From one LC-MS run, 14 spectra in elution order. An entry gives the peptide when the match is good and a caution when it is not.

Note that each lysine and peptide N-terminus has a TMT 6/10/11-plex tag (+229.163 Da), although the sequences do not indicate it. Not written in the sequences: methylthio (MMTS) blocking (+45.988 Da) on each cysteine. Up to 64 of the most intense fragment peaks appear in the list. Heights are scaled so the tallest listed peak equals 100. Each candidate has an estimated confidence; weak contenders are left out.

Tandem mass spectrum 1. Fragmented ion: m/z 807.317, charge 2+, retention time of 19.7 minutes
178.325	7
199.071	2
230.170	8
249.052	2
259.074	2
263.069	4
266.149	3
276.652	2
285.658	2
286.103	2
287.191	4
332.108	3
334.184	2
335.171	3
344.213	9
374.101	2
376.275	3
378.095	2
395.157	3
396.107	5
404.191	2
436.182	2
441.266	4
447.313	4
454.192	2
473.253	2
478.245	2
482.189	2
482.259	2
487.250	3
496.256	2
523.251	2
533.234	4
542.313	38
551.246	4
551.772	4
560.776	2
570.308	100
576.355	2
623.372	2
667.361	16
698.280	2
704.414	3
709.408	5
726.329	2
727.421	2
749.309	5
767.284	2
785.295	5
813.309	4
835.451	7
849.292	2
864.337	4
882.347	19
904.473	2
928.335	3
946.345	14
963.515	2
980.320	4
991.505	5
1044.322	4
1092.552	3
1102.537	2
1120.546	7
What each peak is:
396.11 y_3
1044.32 y_9
287.19 b_1
344.21 b_2
441.27 b_3
570.31 b_4
667.36 b_5
835.45 b_7
332.11 y_3-CH4SO
378.10 y_3-H2O
849.29 y_8-H3PO4
946.35 y_9-H3PO4
980.32 y_9-CH4SO
904.47 b_8-H3PO4
991.51 b_9-H3PO4
1120.55 b_10-H3PO4
542.31 a_4
263.07 internal M(ox)D
266.15 internal PPA
230.17 whole tag
Peptide call: GGPEPPAS(ph)SEM(ox)DD, possible; else GGPEPPASS(ph)EM(ox)DD, possible
Protein: Fibrillin-1 (Fbn1, Q61554); Protein's organism: Mus musculus

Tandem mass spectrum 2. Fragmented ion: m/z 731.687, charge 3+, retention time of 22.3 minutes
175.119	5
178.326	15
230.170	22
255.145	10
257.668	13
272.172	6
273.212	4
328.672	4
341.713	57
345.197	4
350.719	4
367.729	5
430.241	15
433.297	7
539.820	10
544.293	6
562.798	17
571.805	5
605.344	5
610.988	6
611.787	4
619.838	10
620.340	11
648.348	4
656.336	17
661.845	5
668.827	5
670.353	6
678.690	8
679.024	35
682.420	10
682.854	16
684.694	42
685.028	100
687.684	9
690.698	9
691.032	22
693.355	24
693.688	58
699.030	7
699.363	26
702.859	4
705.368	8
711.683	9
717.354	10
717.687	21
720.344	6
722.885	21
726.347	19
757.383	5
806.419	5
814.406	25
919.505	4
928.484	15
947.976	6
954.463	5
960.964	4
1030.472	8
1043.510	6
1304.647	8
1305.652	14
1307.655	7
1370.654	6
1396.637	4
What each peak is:
175.12 y_1
272.17 y_2
430.24 y_4
656.34 y_6
328.67 y_6(2+)
757.38 y_7
814.41 y_8
257.67 b_3(2+)
611.79 b_9(2+)
255.15 y_2-NH3
682.42 b_5-H3PO4
341.71 b_5-H3PO4(2+)
562.80 b_9-H3PO4(2+)
273.21 a_1
230.17 whole tag
Peptide call: AGRVS(ph)PTEDRGTPEASPR with an M+1 precursor, probable; else AGRVSPT(ph)EDRGTPEASPR with an M+1 precursor, unlikely
Modifications: phosphorylation on S5; Matched intensity: 25%; Bonds covered: 8 of 17; Protein: Neural precursor cell expressed, developmentally down-regulated gene 4-like (Nedd4l, A0A571BG49); Protein's organism: Mus musculus; Stretches of unproven order: A1-R3, V4-D9, P13-E14, A15-S16

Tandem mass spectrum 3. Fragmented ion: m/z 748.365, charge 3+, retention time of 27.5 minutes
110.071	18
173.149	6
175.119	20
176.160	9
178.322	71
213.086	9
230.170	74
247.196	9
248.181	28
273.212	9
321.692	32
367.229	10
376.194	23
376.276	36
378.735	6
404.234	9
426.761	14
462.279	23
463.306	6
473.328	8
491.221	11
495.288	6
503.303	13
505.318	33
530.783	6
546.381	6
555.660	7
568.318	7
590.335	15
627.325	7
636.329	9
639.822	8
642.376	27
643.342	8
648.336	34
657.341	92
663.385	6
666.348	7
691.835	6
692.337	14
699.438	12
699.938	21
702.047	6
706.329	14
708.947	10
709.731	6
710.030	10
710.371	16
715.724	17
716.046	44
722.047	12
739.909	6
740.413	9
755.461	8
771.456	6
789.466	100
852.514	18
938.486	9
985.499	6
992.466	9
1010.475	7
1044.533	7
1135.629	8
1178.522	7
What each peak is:
376.28 y_1
505.32 y_2
642.38 y_3
321.69 y_3(2+)
755.46 y_4
852.51 y_5
426.76 y_5(2+)
462.28 y_6(2+)
1135.63 y_8
568.32 y_8(2+)
367.23 b_1
495.29 b_2
1010.48 b_7-H3PO4
110.07 imm H
230.17 whole tag
Peptide call: HQTS(ph)ESQ(deam)PDAPLHEK, possible; else HQT(ph)SESQPDAPLHEK with an M+1 precursor, unlikely; else HQTS(ph)ESQPDAPLHEK with an M+1 precursor, unlikely; else HQTSES(ph)QPDAPLHEK with an M+1 precursor, unlikely
Protein: A-kinase anchor protein 6 (Akap6, Q2VEB4); Protein's organism: Mus musculus

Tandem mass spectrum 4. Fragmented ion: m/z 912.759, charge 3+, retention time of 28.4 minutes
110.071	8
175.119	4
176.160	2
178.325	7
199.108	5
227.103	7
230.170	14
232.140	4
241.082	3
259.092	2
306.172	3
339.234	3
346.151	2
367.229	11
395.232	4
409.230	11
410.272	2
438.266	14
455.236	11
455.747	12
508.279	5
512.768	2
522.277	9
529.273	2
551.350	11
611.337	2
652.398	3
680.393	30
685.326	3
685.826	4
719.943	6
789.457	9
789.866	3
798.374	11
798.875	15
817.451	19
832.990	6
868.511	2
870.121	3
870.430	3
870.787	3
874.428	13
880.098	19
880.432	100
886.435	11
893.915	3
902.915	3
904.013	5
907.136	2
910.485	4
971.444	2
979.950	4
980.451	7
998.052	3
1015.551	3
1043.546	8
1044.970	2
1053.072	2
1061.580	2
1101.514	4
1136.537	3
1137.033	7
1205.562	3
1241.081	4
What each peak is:
175.12 y_1
232.14 y_2
367.23 b_1
438.27 b_2
551.35 b_3
680.39 b_4
817.45 b_5
409.23 b_5(2+)
1043.55 b_7
522.28 b_7(2+)
455.24 y_5-H3PO4
611.34 y_6-H3PO4
306.17 y_6-H3PO4(2+)
346.15 y_6-H2O(2+)
910.49 y_9-H3PO4
455.75 y_9-H3PO4(2+)
512.77 y_10-H3PO4(2+)
798.88 b_12-NH3(2+)
339.23 a_1
410.27 a_2
652.40 a_4
789.46 a_5
1015.55 a_7
110.07 imm H
230.17 whole tag
Peptide call: HALEHPEPESEQNGLERPGS(ph)GR with an M+1 precursor, possible; else HALEHPEPES(ph)EQN(deam)GLERPGSGR, unlikely
Protein: Ankyrin repeat domain-containing protein 2 (Ankrd2, Q9WV06); Protein's organism: Mus musculus

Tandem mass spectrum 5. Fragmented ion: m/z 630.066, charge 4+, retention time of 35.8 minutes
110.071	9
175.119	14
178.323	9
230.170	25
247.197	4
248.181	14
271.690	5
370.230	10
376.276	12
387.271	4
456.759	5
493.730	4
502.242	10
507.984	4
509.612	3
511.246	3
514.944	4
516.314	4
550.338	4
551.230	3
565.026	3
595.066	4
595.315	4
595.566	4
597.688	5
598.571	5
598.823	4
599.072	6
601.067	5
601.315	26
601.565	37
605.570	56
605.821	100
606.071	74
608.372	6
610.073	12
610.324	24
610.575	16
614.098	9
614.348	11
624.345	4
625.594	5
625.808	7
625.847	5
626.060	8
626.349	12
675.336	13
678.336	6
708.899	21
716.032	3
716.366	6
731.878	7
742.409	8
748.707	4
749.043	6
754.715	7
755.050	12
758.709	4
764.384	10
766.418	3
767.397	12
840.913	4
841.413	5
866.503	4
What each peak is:
175.12 y_1
387.27 y_3
516.31 y_4
742.41 y_6
550.34 y_7(2+)
708.90 y_10(2+)
271.69 b_2(2+)
370.23 b_4-H3PO4(2+)
230.17 whole tag
Peptide call: RRNT(ph)CNSTEKPEELVR with an M+1 precursor, possible; else RRNTCN(deam)S(ph)TEKPEELVR, unlikely; else RRN(deam)TCNS(ph)TEKPEELVR, unlikely

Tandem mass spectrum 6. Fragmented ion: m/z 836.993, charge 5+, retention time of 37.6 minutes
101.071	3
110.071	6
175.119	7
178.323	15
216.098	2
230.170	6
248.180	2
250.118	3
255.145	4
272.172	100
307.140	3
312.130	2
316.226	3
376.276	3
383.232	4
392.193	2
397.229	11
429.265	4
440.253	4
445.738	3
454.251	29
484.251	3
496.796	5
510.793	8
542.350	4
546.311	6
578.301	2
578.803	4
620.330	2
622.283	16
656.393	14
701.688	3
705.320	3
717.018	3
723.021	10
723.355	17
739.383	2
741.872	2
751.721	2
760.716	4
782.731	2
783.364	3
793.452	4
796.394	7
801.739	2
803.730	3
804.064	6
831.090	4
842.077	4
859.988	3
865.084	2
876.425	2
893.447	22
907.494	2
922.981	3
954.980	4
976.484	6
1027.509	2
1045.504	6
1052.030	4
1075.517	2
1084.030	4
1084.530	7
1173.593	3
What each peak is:
175.12 y_1
272.17 y_2
484.25 y_4
796.39 y_7
893.45 y_8
429.27 b_2
542.35 b_3
656.39 b_4
793.45 b_5
397.23 b_5(2+)
907.49 b_6
454.25 b_6(2+)
510.79 b_7(2+)
546.31 b_8(2+)
255.15 y_2-NH3
876.43 y_8-NH3
976.48 y_9-H3PO4
445.74 b_6-NH3(2+)
216.10 internal SQ
622.28 internal PPNTPD
101.07 imm Q
110.07 imm H
230.17 whole tag
Peptide call: AQINHNIAM(ox)QNGRVDGSNLEGGSQQGPST(ph)PPNTPDPR with an M+1 precursor, possible; else AQINHNIAM(ox)QN(deam)GRVDGS(ph)NLEGGSQQGPSTPPNTPDPR, unlikely

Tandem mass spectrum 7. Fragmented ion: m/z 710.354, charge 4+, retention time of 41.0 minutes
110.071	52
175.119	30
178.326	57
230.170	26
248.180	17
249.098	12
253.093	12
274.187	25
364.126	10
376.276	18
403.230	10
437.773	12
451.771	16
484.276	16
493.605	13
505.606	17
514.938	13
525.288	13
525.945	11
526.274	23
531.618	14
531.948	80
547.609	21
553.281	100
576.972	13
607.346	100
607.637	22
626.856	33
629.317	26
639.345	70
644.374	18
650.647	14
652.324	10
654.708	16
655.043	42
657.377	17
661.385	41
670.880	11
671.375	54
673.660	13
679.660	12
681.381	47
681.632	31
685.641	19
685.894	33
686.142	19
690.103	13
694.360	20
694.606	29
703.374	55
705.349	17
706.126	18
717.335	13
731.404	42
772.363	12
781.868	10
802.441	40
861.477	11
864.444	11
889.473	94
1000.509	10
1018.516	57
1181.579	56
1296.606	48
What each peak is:
175.12 y_1
274.19 y_2
403.23 y_3
644.37 y_5
731.40 y_6
802.44 y_7
889.47 y_8
1018.52 y_9
1181.58 y_10
1296.61 y_11
717.34 y_12(2+)
451.77 b_4(2+)
525.29 b_5(2+)
639.35 b_7(2+)
703.37 b_8(2+)
514.94 b_9(3+)
553.28 b_10(3+)
607.64 b_11(3+)
650.65 b_12(3+)
679.66 b_13(3+)
1000.51 y_9-H2O
772.36 y_13-H2O(2+)
694.36 prec-CH4SO(4+)
253.09 internal HD
110.07 imm H
230.17 whole tag
694.61 prec-CH4SO(4+) iso1
Peptide call: GKEEM(ox)LN(deam)QHDYESASLQEVR, probable; else GKEEM(ox)LNQ(deam)HDYESASLQEVR, unlikely
Modifications: oxidation on M5 and deamidation on N7; Matched intensity: 50%; Bonds covered: 14 of 19; Protein: Alpha-actinin-3 (Actn3, O88990); Protein's organism: Mus musculus; Stretches of unproven order: G1-E4, L6-N7, L16-Q17

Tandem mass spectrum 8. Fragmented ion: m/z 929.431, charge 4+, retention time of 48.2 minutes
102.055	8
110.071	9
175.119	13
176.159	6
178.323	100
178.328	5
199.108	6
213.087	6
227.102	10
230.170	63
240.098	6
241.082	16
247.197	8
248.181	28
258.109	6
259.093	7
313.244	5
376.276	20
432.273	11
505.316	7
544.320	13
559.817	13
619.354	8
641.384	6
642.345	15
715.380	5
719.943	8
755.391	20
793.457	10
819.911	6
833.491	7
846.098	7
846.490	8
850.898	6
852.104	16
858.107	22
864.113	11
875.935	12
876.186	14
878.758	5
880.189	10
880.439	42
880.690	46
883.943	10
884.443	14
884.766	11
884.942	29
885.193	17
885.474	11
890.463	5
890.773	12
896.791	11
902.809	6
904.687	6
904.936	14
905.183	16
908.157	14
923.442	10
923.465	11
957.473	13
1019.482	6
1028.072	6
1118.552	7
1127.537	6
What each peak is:
175.12 y_1
544.32 y_5
957.47 y_10
642.35 y_13(2+)
755.39 y_15(2+)
819.91 y_16(2+)
883.94 y_17(2+)
432.27 b_3(2+)
1019.48 y_20-H3PO4(2+)
559.82 b_6-H3PO4(2+)
904.69 prec-H3PO4(4+)
102.06 imm E
230.17 whole tag
884.44 y_17(2+) iso1
904.94 prec-H3PO4(4+) iso1
905.18 prec-H3PO4(4+) iso2
Peptide call: KFEEGS(ph)FTNSS(ph)DQEPEGLRPSGGDVQAAR with an M+1 precursor, possible; else KFEEGS(ph)FTNS(ph)SDQEPEGLRPSGGDVQAAR with an M+1 precursor, possible

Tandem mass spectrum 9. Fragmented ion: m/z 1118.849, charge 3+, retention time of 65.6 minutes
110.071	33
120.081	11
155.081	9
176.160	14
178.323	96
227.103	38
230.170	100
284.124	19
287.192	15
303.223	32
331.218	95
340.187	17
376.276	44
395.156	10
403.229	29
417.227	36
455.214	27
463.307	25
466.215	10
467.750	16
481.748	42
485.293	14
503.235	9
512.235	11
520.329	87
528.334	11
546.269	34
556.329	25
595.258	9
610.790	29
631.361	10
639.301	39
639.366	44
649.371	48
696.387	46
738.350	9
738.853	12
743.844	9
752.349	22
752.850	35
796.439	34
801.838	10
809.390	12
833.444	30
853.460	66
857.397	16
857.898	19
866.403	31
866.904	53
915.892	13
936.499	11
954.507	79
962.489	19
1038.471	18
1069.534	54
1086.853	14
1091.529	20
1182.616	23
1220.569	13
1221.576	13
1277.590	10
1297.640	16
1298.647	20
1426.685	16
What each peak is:
376.28 y_1
463.31 y_2
520.33 y_3
649.37 y_4
796.44 y_5
853.46 y_6
954.51 y_7
331.22 b_1
485.29 b_3
556.33 b_4
466.22 b_7(2+)
595.26 b_9(2+)
631.36 y_4-H2O
936.50 y_7-H2O
639.37 b_5-H3PO4
696.39 b_6-H3PO4
833.44 b_7-H3PO4
417.23 b_7-H3PO4(2+)
962.49 b_8-H3PO4
481.75 b_8-H3PO4(2+)
1091.53 b_9-H3PO4
546.27 b_9-H3PO4(2+)
1220.57 b_10-H3PO4
610.79 b_10-H3PO4(2+)
1277.59 b_11-H3PO4
639.30 b_11-H3PO4(2+)
303.22 a_1
528.33 a_4
155.08 internal PG
284.12 internal EGP
110.07 imm H
120.08 imm F
230.17 whole tag
1221.58 b_10-H3PO4 iso1
Peptide call: TPGAT(ph)GHEEEGPQLDVEDLNTGFEGSK with an M+2 precursor, confident
Modifications: phosphorylation on T5; Matched intensity: 63%; Bonds covered: 12 of 26; Protein: Isoform 2 of Sarcalumenin (Srl, Q7TQ48-1); Protein's organism: Mus musculus; Stretches of unproven order: P2-G3, T5-H7, E10-N20

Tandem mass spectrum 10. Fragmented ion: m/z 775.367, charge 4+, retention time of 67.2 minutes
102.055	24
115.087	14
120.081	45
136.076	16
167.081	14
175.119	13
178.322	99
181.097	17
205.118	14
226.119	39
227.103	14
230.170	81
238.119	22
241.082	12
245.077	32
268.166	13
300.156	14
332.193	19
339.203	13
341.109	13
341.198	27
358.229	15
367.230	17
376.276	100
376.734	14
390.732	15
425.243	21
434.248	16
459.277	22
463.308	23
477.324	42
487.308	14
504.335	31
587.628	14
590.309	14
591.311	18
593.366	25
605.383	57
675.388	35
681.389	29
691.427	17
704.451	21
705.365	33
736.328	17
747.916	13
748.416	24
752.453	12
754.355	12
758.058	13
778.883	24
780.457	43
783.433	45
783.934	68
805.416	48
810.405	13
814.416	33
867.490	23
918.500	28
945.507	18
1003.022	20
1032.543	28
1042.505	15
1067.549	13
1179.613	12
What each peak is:
205.12 y_2
367.23 b_1
681.39 b_4
341.20 b_4(2+)
780.46 b_5
390.73 b_5(2+)
867.49 b_6
434.25 b_6(2+)
754.36 b_12(2+)
332.19 b_4-H2O(2+)
425.24 b_6-H2O(2+)
591.31 b_10-H3PO4(2+)
705.37 b_12-H3PO4(2+)
778.88 b_13-H3PO4(2+)
102.06 imm E
230.17 whole tag
Peptide call: HLSNVSS(ph)TGSIDM(ox)VDSPQLATLADEVS, possible; else HLSNVSSTGS(ph)IDM(ox)VDSPQLATLADEVS, unlikely; else HLSNVSST(ph)GSIDM(ox)VDSPQLATLADEVS, unlikely
Protein: Microtubule-associated protein tau (Mapt, P10637); Protein's organism: Mus musculus

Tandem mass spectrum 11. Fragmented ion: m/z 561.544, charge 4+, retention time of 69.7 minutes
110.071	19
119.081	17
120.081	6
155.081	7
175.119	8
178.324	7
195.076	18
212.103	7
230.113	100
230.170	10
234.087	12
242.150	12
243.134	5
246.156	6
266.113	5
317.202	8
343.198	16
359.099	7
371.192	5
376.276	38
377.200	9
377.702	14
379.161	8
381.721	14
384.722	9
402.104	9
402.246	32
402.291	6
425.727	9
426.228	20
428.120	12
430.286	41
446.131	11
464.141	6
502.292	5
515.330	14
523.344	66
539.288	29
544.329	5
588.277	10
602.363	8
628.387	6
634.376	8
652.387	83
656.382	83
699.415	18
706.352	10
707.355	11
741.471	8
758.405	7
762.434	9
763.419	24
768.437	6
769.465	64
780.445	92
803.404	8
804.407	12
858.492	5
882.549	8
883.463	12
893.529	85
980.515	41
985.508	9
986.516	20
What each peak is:
175.12 y_1
246.16 y_2
402.25 y_4
515.33 y_5
602.36 y_6
699.42 y_7
588.28 y_11(2+)
317.20 b_1
430.29 b_2
656.38 b_4
769.47 b_5
882.55 b_6
768.44 y_8-H3PO4
384.72 y_8-H3PO4(2+)
883.46 y_9-H3PO4
980.52 y_10-H3PO4
539.29 y_11-H3PO4(2+)
402.29 a_2
628.39 a_4
741.47 a_5
230.17 whole tag
Peptide call: SIPELLQGPPDS(ph)PSLGVAR with an M+1 precursor, possible; else SIPELLQ(deam)GPPDS(ph)PSLGVAR, possible
Protein: Obscurin (Obscn, A2AAJ9); Protein's organism: Mus musculus

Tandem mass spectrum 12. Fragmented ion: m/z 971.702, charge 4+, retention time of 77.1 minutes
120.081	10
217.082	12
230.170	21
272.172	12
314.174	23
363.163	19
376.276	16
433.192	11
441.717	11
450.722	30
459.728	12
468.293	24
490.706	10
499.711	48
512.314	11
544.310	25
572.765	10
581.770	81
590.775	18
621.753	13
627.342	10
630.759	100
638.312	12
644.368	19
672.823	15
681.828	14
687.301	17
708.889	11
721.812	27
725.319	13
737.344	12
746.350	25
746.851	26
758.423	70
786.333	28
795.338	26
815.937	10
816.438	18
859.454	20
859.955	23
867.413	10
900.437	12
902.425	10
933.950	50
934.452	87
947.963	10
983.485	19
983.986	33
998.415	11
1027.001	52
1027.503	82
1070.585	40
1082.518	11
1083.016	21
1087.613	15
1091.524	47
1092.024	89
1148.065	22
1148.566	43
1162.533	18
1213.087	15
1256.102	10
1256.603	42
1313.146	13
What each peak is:
272.17 y_2
468.29 y_4
1087.61 y_9
544.31 y_9(2+)
644.37 y_11(2+)
708.89 y_12(2+)
758.42 y_13(2+)
815.94 y_14(2+)
859.45 y_15(2+)
933.95 y_16(2+)
983.49 y_17(2+)
1027.00 y_18(2+)
1091.52 y_19(2+)
1148.07 y_20(2+)
1256.10 y_22(2+)
725.32 b_4
363.16 b_4(2+)
998.42 b_7
499.71 b_7(2+)
630.76 b_9(2+)
687.30 b_10(2+)
795.34 b_12(2+)
1070.59 y_9-NH3
1082.52 y_19-H2O(2+)
1083.02 y_19-NH3(2+)
512.31 b_3-H3PO4
627.34 b_4-H3PO4
314.17 b_4-H3PO4(2+)
433.19 b_6-H2O(2+)
900.44 b_7-H3PO4
450.72 b_7-H3PO4(2+)
490.71 b_7-H2O(2+)
1162.53 b_9-H3PO4
581.77 b_9-H3PO4(2+)
621.75 b_9-H2O(2+)
638.31 b_10-H3PO4(2+)
681.83 b_11-H3PO4(2+)
721.81 b_11-H2O(2+)
746.35 b_12-H3PO4(2+)
786.33 b_12-H2O(2+)
867.41 b_14-H3PO4(2+)
217.08 internal SE
120.08 imm F
230.17 whole tag
746.85 b_12-H3PO4(2+) iso1
816.44 y_14(2+) iso1
859.96 y_15(2+) iso1
934.45 y_16(2+) iso1
983.99 y_17(2+) iso1
1027.50 y_18(2+) iso1
1092.02 y_19(2+) iso1
1148.57 y_20(2+) iso1
Peptide call: RGS(ph)DASDFDISEIQ(deam)SVCSDVETVPQTHRPVPR, likely; else RGS(ph)DASDFDISEIQSVCSDVETVPQTHRPVPR with an M+1 precursor, unlikely
Protein: Dystonin (Dst, Q91ZU6); Protein's organism: Mus musculus

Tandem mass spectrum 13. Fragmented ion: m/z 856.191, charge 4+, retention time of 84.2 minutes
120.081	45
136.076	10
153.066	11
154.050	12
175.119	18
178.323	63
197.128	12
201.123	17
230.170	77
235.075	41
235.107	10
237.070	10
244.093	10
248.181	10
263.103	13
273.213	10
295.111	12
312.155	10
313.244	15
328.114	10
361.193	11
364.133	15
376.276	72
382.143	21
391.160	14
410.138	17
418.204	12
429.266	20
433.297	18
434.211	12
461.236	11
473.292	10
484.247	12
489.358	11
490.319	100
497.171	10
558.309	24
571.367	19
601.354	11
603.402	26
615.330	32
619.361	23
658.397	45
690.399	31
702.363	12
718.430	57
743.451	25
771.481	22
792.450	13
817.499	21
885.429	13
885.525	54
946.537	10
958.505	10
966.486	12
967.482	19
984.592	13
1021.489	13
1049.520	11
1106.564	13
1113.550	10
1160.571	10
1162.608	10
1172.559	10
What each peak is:
376.28 y_1
490.32 y_2
603.40 y_3
718.43 y_4
817.50 y_5
946.54 y_6
571.37 b_3
658.40 b_4
771.48 b_5
885.53 b_6
984.59 b_7
1049.52 b_16(2+)
1162.61 b_18(2+)
473.29 y_2-NH3
230.17 whole tag
Peptide call: VLESINVQM(ox)DENTLHEILCEVDLNK with an M+3 precursor, probable; else VLESINVQMDENTLH(ox)EILCEVDLNK with an M+3 precursor, unlikely
Modifications: oxidation on M9; Matched intensity: 41%; Bonds covered: 13 of 24; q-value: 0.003; Protein: Glycerol-3-phosphate dehydrogenase, mitochondrial (Gpd2, Q64521); Protein's organism: Mus musculus; Stretches of unproven order: V1-E3, Q8-E16

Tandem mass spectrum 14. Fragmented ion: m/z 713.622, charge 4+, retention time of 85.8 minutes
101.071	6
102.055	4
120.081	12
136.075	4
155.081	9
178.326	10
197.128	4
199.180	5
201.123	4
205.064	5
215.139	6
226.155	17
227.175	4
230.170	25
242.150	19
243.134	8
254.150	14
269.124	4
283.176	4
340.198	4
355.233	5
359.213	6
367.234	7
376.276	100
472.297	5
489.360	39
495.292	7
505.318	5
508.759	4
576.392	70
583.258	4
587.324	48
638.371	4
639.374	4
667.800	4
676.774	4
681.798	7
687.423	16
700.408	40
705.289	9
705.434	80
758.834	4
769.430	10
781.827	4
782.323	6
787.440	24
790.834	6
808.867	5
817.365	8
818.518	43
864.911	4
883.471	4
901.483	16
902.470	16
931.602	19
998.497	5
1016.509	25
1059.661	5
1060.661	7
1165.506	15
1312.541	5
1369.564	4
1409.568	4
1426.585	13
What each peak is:
376.28 y_1
489.36 y_2
576.39 y_3
705.43 y_4
818.52 y_5
931.60 y_6
1059.66 y_7
359.21 b_1
472.30 b_2
587.32 b_3
700.41 b_4
787.44 b_5
901.48 b_6
1016.51 b_7
1165.51 b_8
1312.54 b_9
1369.56 b_10
1426.59 b_11
687.42 y_4-H2O
769.43 b_5-H2O
883.47 b_6-H2O
998.50 b_7-H2O
1409.57 b_11-NH3
155.08 internal GP
199.18 internal LL-CO
201.12 internal LS
205.06 internal M(ox)G
215.14 internal LE-CO
227.18 internal LL
242.15 internal LQ
243.13 internal LE
254.15 internal PGV
269.12 internal GGPG
355.23 internal LQL
367.23 internal PGVL
495.29 internal PGVLQ
101.07 imm Q
102.06 imm E
230.17 whole tag
1060.66 y_7 iso1
Peptide call: ELDLSNN(deam)CM(ox)GGPGVLQLLESLK, probable; else ELDLSN(deam)NCM(ox)GGPGVLQLLESLK, unlikely
Modifications: deamidation on N7 and oxidation on M9; Matched intensity: 83%; Bonds covered: 18 of 21; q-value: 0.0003; Protein: Ribonuclease inhibitor (Rnh1, Q91VI7); Protein's organism: Mus musculus; Stretches of unproven order: P12-L15

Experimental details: This one is from Mus musculus. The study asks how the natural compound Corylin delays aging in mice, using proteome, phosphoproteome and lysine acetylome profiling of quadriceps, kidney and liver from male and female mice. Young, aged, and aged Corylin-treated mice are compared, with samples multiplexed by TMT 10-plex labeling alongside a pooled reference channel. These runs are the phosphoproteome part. The sample: strain: C57BL/6J; material: quadriceps muscle; extract: TiO2 phosphopeptide enrichment (acetyl-lysine flow-through); sex: male; mixed groups: young, aged, aged + Corylin, pooled reference. Cleaved with trypsin. Measurements were performed with Orbitrap Fusion Lumos as the instrument.